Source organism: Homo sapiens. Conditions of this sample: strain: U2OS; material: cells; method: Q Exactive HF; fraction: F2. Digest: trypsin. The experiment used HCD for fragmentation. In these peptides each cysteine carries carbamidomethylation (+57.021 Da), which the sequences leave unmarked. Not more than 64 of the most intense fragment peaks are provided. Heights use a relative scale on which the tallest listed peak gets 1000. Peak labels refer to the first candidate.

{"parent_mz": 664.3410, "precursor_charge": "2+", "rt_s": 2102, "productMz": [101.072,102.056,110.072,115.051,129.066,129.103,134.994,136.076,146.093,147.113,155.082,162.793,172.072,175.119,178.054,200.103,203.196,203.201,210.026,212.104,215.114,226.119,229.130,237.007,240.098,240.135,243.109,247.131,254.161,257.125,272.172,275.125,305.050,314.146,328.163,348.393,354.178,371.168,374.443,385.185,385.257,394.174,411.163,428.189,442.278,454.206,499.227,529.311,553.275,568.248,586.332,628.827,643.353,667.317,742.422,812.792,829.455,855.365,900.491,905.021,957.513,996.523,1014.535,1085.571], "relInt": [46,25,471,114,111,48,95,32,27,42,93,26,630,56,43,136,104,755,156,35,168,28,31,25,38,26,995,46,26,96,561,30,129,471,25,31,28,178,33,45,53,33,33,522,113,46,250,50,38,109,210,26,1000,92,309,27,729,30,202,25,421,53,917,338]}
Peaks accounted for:
| m/z | ion |
|---|---|
| 175.12 | y1 |
| 272.17 | y2 |
| 385.26 | y3 |
| 442.28 | y4 |
| 529.31 | y5 |
| 586.33 | y6 |
| 643.35 | y7 |
| 742.42 | y8 |
| 829.46 | y9 |
| 900.49 | y10 |
| 957.51 | y11 |
| 1014.54 | y12 |
| 1085.57 | y13 |
| 115.05 | b1 |
| 172.07 | b2 |
| 243.11 | b3 |
| 314.15 | b4 |
| 371.17 | b5 |
| 428.19 | b6 |
| 499.23 | b7 |
| 254.16 | y2-H2O |
| 996.52 | y12-H2O |
| 568.25 | b8-H2O |
| 667.32 | b9-H2O |
| 215.11 | a3 |
| 101.07 | internal GA-CO |
| 129.07 | internal GA |
| 200.10 | internal GAA |
| 257.13 | internal GAAG |
Best match: [Carbamyl]-AGAAGGASVGGSGLPR (confidence 99%)
Chemical formula: C53H90N20O20; Theoretical neutral mass: 1326.6640 Da; Error: +2.6 ppm; Protein match: Zinc finger and BTB domain-containing protein 4 (ZBTB4, Q9P1Z0); Residues: 676-691; Taxon: Homo sapiens; Residues whose order the peaks leave open: none